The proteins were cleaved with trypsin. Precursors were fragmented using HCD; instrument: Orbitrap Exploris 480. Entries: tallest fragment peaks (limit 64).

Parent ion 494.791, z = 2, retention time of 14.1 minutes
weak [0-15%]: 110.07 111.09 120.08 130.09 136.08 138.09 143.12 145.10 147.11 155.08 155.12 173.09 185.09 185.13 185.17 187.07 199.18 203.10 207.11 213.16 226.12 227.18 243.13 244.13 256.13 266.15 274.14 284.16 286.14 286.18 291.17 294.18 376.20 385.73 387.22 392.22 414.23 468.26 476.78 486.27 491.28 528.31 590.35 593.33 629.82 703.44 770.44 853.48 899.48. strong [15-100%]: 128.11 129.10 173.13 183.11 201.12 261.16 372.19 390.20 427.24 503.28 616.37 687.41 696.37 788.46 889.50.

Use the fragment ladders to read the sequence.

The precursor sits at m/z 494.791 with charge 2+, so the neutral mass is 987.567 Da.

y series from the C-terminal end, starting value H2O + H+ (19.018):
y1 147.11: +128.09 = K
y2 261.16: +114.05 = N
y3 390.20: +129.04 = E
y4 503.28: +113.08 = L/I
y5 616.37: +113.09 = L/I
y6 687.41: +71.04 = A
y7 788.46: +101.05 = T
y8 889.50: +101.04 = T
Beyond the last y ion, up to the whole peptide (MH+): 99.07 = V

Match = VTTALLENK, mass (calc.) = 987.560 Da. The steps do not tell L from I, so the letters chosen there are not shown by the ladders.

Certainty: confident
Ion assignments:
mz,ion
147.11,y1
261.16,y2
390.20,y3
503.28,y4
616.37,y5
687.41,y6
788.46,y7
889.50,y8
201.12,b2
129.10,y1-H2O
130.09,y1-NH3
244.13,y2-NH3
372.19,y3-H2O
770.44,y7-H2O
385.73,y7-H2O²⁺
183.11,b2-H2O
284.16,b3-H2O
173.13,a2
145.10,internal TA-CO
155.08,internal TA-H2O
173.09,internal TA
185.09,internal TT-H2O
185.13,internal AL
199.18,internal LL-CO
203.10,internal TT
227.18,internal LL
243.13,internal LE
256.13,internal TTA-H2O
274.14,internal TTA
286.18,internal TAL
387.22,internal TTAL